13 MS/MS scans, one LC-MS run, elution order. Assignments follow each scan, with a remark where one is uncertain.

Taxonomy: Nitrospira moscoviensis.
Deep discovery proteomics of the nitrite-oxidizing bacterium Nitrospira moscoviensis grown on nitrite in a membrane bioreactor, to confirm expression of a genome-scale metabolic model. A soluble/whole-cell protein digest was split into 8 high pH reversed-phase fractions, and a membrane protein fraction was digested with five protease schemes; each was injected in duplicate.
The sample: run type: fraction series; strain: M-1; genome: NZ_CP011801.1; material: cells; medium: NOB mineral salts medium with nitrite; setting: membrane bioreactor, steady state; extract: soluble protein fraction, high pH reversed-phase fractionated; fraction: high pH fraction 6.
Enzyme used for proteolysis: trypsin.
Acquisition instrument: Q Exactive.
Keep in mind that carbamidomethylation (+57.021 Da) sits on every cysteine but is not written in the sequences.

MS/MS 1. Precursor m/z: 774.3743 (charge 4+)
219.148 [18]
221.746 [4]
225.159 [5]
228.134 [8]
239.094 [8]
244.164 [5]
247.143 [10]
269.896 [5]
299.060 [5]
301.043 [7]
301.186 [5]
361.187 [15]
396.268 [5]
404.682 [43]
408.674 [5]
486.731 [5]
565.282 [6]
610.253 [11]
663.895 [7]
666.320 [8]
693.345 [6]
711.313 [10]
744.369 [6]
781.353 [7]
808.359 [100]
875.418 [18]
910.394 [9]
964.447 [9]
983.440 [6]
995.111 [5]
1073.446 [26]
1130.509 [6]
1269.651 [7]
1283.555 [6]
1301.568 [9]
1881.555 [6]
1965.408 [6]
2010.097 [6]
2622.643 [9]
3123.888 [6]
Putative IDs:
1. KTQPMTGMPLALKDNLCTEGVPTTCSSR with an M+1 precursor [85%]
2. other [15%]
Elemental formula: C127H217N37O44S4
Peak assignments: 228.13 is b4++; 404.68 is y7++; 486.73 is b9++; 610.25 is y5; 711.31 is y6; 744.37 is b7; 808.36 is y7; 875.42 is b8; 964.45 is y9; 1269.65 is b12

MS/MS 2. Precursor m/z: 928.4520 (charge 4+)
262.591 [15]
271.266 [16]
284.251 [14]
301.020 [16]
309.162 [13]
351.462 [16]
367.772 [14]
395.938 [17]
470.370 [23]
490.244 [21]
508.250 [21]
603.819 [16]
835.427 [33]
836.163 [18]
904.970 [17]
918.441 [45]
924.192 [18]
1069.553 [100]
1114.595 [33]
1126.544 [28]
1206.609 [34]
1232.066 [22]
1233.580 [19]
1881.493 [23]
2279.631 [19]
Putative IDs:
1. ELGAHVEVIGN(deam)KPDGMNINAGCGAVHPEQLQEAVR [35%]
2. ELGAHVEVIGNKPDGMNINAGCGAVHPEQLQEAVR with an M+1 precursor [15%]
3. ELGAHVEVIGNKPDGMN(deam)INAGCGAVHPEQLQEAVR [10%]
4. other [40%]
Peak assignments, taking the likeliest candidate: 490.24 is b5-H2O; 508.25 is b5; 603.82 is y10++; 835.43 is b8; 918.44 is y17++; 924.19 is prec-NH3++++; 1069.55 is y9; 1206.61 is y10; 1232.07 is y23++

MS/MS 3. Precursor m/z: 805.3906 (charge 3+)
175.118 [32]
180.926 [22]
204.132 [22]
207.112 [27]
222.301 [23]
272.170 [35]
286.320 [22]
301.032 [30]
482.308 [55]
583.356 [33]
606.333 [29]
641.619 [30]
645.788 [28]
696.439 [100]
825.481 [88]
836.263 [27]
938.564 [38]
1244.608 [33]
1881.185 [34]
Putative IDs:
1. KQTGGHGQYGDCWLELTPLPR with an M+1 precursor [85%]
2. other [15%]
Elemental formula: C106H161N31O32S
Peak assignments: 175.12 is y1; 272.17 is y2; 482.31 is y4; 583.36 is y5; 696.44 is y6; 825.48 is y7; 938.56 is y8

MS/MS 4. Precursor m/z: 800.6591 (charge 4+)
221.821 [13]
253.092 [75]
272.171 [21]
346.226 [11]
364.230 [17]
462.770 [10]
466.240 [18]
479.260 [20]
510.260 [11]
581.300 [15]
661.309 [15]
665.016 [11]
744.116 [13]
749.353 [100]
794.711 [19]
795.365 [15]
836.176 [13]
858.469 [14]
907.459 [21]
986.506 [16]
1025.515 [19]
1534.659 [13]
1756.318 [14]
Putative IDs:
1. LLHDPLTTFLSEREPKPDTMKPADYQR with an M+1 precursor [60%]
2. other [40%]
Peak assignments: 253.09 is internal HD; 346.23 is b3-H2O; 364.23 is b3; 466.24 is y3; 479.26 is b4; 661.31 is y11++; 749.35 is y6; 907.46 is y23+++

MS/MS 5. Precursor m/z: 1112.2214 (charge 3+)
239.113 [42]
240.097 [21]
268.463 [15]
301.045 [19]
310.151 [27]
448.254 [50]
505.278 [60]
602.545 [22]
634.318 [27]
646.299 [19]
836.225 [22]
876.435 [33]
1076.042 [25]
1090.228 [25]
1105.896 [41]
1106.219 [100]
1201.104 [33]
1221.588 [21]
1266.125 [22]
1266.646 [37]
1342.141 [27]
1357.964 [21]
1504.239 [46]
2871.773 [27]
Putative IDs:
1. QQAPEHLEHLTVQRPWGSYTVLEEGPGFK with an M+1 precursor [60%]
2. other [40%]
Peak assignments: 239.11 is b2-H2O; 240.10 is b2-NH3; 310.15 is b3-H2O; 448.25 is y4; 505.28 is y5; 634.32 is y6; 876.44 is y8; 1076.04 is y19++; 1105.90 is prec-H2O+++; 1106.22 is prec-NH3+++; 1201.10 is y21++; 1266.65 is b11-H2O; 1342.14 is b23-NH3++

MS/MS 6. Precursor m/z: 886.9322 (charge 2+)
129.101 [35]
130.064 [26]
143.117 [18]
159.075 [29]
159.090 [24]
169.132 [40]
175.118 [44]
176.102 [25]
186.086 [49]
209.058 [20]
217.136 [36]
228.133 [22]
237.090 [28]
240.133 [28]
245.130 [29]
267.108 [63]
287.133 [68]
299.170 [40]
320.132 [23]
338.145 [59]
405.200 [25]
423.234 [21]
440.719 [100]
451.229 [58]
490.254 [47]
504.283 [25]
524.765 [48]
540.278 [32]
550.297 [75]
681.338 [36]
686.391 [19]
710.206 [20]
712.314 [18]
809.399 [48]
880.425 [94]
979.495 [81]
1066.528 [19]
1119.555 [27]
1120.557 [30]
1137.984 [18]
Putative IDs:
1. HEAIVMQAVSATGQLMS [99%]
Elemental formula: C74H125N21O25S2
Peak assignments: 159.08 is internal SA; 186.09 is internal GQ; 217.14 is internal LM-CO; 237.09 is y2; 245.13 is internal LM; 267.11 is b2; 287.13 is internal TGQ; 299.17 is internal QAV; 320.13 is b3-H2O; 338.15 is b3; 423.23 is a4; 440.72 is b8++; 451.23 is b4; 490.25 is b9++; 524.77 is b10-H2O++; 550.30 is b5; 681.34 is b6; 809.40 is b7; 880.43 is b8; 979.50 is b9; 1066.53 is b10; 1119.56 is b11-H2O; 1120.56 is b11-H2O iso1

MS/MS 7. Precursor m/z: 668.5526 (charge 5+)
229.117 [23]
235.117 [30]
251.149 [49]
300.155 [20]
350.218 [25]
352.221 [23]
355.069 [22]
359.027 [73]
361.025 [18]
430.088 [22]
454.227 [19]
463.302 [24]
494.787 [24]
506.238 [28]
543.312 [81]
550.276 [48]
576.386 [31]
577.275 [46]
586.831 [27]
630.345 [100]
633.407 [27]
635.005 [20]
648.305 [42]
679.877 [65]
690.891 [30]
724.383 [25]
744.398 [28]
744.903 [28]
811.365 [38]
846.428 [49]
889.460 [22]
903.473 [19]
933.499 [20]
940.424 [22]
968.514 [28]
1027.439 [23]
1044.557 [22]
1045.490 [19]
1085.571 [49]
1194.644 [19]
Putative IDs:
1. ALGPALDVADPFPHAYTLEVSSPGLDRPFKR with an M+2 precursor [90%]
Elemental formula: C153H234N40O44
Peak assignments: 300.16 is internal ALD; 352.22 is y5++; 494.79 is y8++; 543.31 is y9++; 550.28 is internal PFPHA; 586.83 is y10++; 630.35 is y11++; 679.88 is y12++; 744.40 is y13++; 744.90 is y13++ iso1; 968.51 is y17++; 1085.57 is y19++

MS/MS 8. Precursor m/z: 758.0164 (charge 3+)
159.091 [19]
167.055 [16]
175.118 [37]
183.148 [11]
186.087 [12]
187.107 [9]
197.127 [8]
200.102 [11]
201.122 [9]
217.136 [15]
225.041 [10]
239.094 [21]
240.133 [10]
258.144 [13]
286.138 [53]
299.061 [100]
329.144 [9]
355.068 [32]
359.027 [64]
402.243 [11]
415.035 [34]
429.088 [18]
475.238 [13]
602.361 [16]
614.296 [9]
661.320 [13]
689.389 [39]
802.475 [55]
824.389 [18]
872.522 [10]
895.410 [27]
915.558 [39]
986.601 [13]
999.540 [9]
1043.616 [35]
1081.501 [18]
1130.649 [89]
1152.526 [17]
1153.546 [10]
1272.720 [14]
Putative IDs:
1. QAEIGQFSEQAWAYWHYR with an M+2 precursor [98%]
Elemental formula: C106H140N28O29
Peak assignments: 159.09 is Imm-W; 175.12 is y1; 200.10 is b2; 329.14 is b3; 475.24 is y3; 661.32 is y4; 824.39 is y5; 895.41 is y6; 1081.50 is y7; 1152.53 is y8

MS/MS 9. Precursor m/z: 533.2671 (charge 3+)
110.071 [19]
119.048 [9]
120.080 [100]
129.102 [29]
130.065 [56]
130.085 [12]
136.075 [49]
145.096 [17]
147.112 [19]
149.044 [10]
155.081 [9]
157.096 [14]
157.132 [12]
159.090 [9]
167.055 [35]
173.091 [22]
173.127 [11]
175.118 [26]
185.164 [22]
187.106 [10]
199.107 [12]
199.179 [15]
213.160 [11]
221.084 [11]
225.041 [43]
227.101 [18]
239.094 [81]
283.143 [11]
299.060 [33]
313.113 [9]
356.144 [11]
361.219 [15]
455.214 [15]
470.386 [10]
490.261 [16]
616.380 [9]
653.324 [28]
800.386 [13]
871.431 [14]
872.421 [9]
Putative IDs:
1. ATPEEVVAFYESVR with an M+1 precursor [99%]
Elemental formula: C72H109N17O24
Peak assignments: 120.08 is Imm-F; 136.08 is Imm-Y; 145.10 is a2; 155.08 is b2-H2O; 173.09 is b2; 175.12 is y1; 356.14 is internal PEE; 361.22 is y3; 455.21 is internal PEEV; 490.26 is y4; 653.32 is y5; 800.39 is y6; 871.43 is y7

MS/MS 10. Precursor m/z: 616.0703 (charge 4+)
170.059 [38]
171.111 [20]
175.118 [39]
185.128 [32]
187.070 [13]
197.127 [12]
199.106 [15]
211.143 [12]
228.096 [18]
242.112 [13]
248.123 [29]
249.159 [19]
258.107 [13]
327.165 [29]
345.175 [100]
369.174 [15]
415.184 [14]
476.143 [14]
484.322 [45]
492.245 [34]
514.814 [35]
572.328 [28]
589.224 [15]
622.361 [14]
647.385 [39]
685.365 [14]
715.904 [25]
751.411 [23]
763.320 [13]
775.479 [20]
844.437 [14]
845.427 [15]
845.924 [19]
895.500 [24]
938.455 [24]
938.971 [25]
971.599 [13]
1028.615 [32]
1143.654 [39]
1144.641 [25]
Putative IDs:
1. AIDDMNLWATSVN(deam)GPVKYPVIR with an M+1 precursor [90%]
Elemental formula: C111H174N28O33S
Peak assignments: 175.12 is y1; 185.13 is b2; 369.17 is internal VN(deam)GP; 415.18 is b4; 476.14 is internal DDMN; 484.32 is y4; 514.81 is y9++; 572.33 is y10++; 647.39 is y5; 715.90 is y13++; 775.48 is y6; 971.60 is y8; 1028.62 is y9; 1143.65 is y10

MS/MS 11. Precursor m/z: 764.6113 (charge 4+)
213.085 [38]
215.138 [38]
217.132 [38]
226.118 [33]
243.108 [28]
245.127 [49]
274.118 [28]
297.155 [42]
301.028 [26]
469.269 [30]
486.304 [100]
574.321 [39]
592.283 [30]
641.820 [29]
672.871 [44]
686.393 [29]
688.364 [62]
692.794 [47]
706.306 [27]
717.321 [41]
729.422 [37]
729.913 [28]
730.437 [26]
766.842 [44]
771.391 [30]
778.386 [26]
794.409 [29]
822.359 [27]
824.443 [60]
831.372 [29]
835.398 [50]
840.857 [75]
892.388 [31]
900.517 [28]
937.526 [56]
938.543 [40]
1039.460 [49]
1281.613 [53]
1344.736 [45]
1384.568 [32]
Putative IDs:
1. GKMDLSPFTTTTLEVGAEHFWNSSENR with an M+1 precursor [90%]
Elemental formula: C133H200N36O45S
Peak assignments: 592.28 is y15+++; 706.31 is y6; 717.32 is y12++; 766.84 is y13++; 822.36 is y14-H2O++; 831.37 is y14++; 892.39 is y7; 1039.46 is y8

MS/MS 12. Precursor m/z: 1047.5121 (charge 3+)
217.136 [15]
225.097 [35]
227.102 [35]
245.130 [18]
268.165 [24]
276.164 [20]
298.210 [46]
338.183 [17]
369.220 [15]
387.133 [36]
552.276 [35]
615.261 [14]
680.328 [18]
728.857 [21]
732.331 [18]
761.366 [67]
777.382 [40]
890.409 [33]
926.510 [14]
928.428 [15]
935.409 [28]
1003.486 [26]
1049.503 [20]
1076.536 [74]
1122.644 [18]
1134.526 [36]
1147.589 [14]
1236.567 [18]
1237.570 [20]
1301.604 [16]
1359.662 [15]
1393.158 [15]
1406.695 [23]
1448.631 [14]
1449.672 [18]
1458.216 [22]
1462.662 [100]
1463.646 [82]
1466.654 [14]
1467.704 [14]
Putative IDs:
1. LMDYGFHAPTVSFPVAGTLMIEPTESEAK with an M+2 precursor [90%]
Elemental formula: C142H216N32O44S2
Peak assignments: 217.14 is a2; 245.13 is b2; 268.17 is internal PVA; 615.26 is internal PTESEA; 761.37 is y7; 890.41 is y8; 935.41 is b8; 1003.49 is y9; 1134.53 is y10; 1301.60 is b12-H2O; 1448.63 is b13-H2O; 1466.65 is b13

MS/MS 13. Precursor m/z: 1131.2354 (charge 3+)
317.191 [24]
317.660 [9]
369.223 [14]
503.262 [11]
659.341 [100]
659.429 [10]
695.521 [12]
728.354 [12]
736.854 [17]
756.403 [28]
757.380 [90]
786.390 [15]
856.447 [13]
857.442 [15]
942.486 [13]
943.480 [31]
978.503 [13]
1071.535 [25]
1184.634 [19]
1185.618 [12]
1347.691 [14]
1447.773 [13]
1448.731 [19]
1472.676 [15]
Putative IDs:
1. LMNTLKQEDGLNDLSATVTYLQSVPEVN(deam)AAR [90%]
Elemental formula: C145H239N39O52S
Peak assignments: 317.19 is y3; 736.85 is b13++; 757.38 is y7; 856.45 is y8; 943.48 is y9; 1071.54 is y10; 1184.63 is y11; 1347.69 is y12; 1448.73 is y13